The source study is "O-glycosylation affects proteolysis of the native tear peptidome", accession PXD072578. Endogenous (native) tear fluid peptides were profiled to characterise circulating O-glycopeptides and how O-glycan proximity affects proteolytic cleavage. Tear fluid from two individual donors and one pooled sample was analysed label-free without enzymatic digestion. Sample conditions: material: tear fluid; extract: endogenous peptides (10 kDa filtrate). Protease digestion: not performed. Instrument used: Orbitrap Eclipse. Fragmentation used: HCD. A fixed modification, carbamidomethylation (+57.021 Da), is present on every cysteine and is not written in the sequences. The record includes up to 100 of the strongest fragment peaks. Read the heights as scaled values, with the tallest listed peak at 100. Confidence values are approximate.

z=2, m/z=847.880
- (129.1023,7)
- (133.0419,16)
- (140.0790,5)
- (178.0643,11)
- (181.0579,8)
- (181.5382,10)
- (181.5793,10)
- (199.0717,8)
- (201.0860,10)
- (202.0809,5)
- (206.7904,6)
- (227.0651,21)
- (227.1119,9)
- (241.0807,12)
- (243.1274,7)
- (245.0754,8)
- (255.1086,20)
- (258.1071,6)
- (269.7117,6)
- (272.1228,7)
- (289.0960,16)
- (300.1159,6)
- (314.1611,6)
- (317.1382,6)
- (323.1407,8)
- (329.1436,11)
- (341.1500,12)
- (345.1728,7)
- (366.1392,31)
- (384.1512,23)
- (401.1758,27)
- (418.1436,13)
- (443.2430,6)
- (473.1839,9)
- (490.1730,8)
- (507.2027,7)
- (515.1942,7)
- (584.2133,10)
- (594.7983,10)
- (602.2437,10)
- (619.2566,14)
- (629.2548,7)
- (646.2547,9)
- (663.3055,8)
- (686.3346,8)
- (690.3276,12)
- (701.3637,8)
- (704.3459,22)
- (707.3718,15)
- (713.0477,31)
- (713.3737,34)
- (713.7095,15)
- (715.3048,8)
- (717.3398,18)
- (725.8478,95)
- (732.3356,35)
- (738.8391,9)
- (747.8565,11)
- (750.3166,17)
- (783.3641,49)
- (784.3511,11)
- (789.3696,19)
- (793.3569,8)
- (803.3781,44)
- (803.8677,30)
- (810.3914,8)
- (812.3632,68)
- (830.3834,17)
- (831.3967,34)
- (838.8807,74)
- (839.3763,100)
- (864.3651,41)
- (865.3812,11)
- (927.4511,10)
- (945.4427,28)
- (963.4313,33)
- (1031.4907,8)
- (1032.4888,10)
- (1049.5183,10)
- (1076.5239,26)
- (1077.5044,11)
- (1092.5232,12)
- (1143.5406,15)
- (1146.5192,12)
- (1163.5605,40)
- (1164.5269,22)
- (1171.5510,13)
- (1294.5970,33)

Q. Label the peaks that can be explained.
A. 839.3763 precursor-NH3++ | 725.8478 y12++ | 838.8807 precursor-H2O++ | 783.3641 y13++ | 864.3651 y7 | 1163.5605 y10 | 732.3356 b6 | 831.3967 b7 | 1294.5970 y11 | 963.4313 y8 | 945.4427 b8 | 401.1758 b3 | 1076.5239 y9 | 384.1512 b3-NH3 | 704.3459 a6 | 227.0651 b2-H2O | 717.3398 y12-NH3++ | 750.3166 y6 | 133.0419 imm(C(cam)) | 289.0960 internal CQ | 619.2566 b5 | 1171.5510 b10-NH3 | 1146.5192 y10-NH3 | 329.1436 y3-H2O | 201.0860 y2-H2O | 594.7983 b10++ | 927.4511 b8-H2O | 1032.4888 b9 | 738.8391 b12++ | 646.2547 y5-NH3 | 715.3048 b6-NH3 | 245.0754 b2 | 515.1942 b4-NH3 | 317.1382 internal RC | 258.1071 internal QE | 202.0809 internal NS

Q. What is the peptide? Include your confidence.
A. EDRMSLVNSRCQEA
Chance of being right: 0.99

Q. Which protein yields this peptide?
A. Cystatin-S (CST4, P01036), residues 128 to 141; the same sequence is also encoded elsewhere (other genes: 1).

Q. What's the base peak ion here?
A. m/z 839.3763 is precursor-NH3++: the whole peptide after loss of ammonia.